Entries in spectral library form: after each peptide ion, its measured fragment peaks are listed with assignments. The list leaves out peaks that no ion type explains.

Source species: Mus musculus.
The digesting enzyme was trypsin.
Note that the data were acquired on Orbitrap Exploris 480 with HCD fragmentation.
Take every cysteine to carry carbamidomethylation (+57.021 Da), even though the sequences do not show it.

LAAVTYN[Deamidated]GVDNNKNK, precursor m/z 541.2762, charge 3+
{129.102, 9999} [y1-H2O]  {130.086, 2757} [y1-NH3]  {136.076, 6997} [imm(Y)]  {147.112, 4499} [y1]  {157.133, 8697} [a2]  {185.128, 9697} [b2]
{242.149, 1139} [int(AAV)]  {244.131, 1196} [y2-NH3]  {256.165, 3259} [b3]  {261.156, 1597} [y2]  {272.125, 991} [int(N[Deamidated]GV)]  {444.728, 1794} [y8 2+]
{502.243, 4455} [y9 2+]  {583.773, 1902} [y10 2+]  {617.335, 2032} [y5]  {634.298, 1974} [y11 2+]  {888.455, 2962} [y8]  {985.474, 1076} [y9-H2O]
{986.459, 2344} [y9-NH3]  {1003.480, 9156} [y9]  {1166.541, 2428} [y10]  {1267.590, 1343} [y11]
Assignment confidence: very high, 99%

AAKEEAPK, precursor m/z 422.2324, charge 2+
{115.086, 2278} [a2]  {129.102, 9999} [y1-H2O]  {130.086, 1194} [y1-NH3]  {143.082, 1361} [b2]  {147.113, 2557} [y1]  {226.155, 814} [y2-H2O]
{244.165, 4101} [y2]  {271.176, 893} [b3]  {315.204, 914} [y3]  {342.683, 1201} [y6-NH3 2+]  {351.196, 1980} [y6 2+]  {378.204, 831} [y7-NH3 2+]
{386.711, 1930} [y7 2+]  {444.245, 850} [y4]  {529.262, 894} [b5]  {555.275, 829} [y5-H2O]  {573.288, 3307} [y5]  {600.297, 964} [b6]
{701.382, 2049} [y6]
Assignment confidence: very high, 99%

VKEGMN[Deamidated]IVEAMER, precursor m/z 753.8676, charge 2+
{175.119, 2886} [y1]  {228.170, 2187} [b2]  {357.213, 1796} [b3]  {435.199, 814} [y3]  {506.238, 2108} [y4]  {635.278, 1797} [y5]
{704.337, 3468} [y12 2+]  {734.349, 3123} [y6]  {847.435, 3201} [y7]  {962.464, 3258} [y8]  {1093.505, 1423} [y9]  {1150.528, 7674} [y10]
{1261.567, 1610} [y11-H2O]  {1279.569, 9999} [y11]
Assignment confidence: very high, 98%